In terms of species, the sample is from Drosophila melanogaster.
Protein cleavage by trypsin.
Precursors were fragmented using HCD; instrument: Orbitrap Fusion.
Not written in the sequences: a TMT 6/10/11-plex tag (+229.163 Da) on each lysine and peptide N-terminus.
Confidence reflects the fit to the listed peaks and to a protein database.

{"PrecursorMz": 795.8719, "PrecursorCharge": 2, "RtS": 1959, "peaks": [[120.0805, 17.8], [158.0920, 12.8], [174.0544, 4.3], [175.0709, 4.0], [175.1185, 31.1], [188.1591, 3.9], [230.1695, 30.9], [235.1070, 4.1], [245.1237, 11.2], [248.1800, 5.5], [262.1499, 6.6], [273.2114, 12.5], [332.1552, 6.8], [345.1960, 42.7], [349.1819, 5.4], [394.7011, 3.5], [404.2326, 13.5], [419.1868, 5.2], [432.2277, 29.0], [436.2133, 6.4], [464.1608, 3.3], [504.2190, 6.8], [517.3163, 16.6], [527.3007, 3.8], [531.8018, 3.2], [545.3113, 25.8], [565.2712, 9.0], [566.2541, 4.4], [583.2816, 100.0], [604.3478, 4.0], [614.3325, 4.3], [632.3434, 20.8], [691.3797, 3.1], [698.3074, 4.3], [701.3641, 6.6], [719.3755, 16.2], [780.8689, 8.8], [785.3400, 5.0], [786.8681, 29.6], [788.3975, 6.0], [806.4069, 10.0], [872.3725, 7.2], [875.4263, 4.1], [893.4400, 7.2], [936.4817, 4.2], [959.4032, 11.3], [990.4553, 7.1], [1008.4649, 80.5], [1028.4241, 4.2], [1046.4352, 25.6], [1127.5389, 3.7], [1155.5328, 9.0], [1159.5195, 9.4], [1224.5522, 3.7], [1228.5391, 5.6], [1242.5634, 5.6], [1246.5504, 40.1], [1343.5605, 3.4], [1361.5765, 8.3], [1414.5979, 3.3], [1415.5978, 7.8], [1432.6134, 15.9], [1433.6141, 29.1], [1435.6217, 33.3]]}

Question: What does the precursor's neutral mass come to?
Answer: 1589.729 Da, obtained as 2 × (m/z − 1.00728).

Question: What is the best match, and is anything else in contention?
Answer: DSLSSSSDFSSSR (0.99)

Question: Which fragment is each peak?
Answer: 120.0805 is immonium F, 158.0920 is y1-NH3, 175.0709 is int. SS, 175.1185 is y1, 230.1695 is tag ion, 235.1070 is int. FS, 245.1237 is y2-NH3, 262.1499 is y2, 332.1552 is y3-NH3, 345.1960 is b1, 349.1819 is y3, 404.2326 is a2, 419.1868 is y4-NH3, 432.2277 is b2, 436.2133 is y4, 517.3163 is a3, 527.3007 is b3-H2O, 545.3113 is b3, 565.2712 is y5-H2O, 566.2541 is y5-NH3, 583.2816 is y5, 604.3478 is a4, 614.3325 is b4-H2O, 632.3434 is b4, 691.3797 is a5, 698.3074 is y6, 701.3641 is b5-H2O, 719.3755 is b5, 785.3400 is y7, 786.8681 is precursor-H2O^2, 788.3975 is b6-H2O, 806.4069 is b6, 872.3725 is y8, 875.4263 is b7-H2O, 893.4400 is b7, 959.4032 is y9, 990.4553 is b8-H2O, 1008.4649 is b8, 1028.4241 is y10-H2O, 1046.4352 is y10, 1127.5389 is a9, 1155.5328 is b9, 1159.5195 is y11, 1224.5522 is b10-H2O, 1228.5391 is y12-H2O, 1242.5634 is b10, 1246.5504 is y12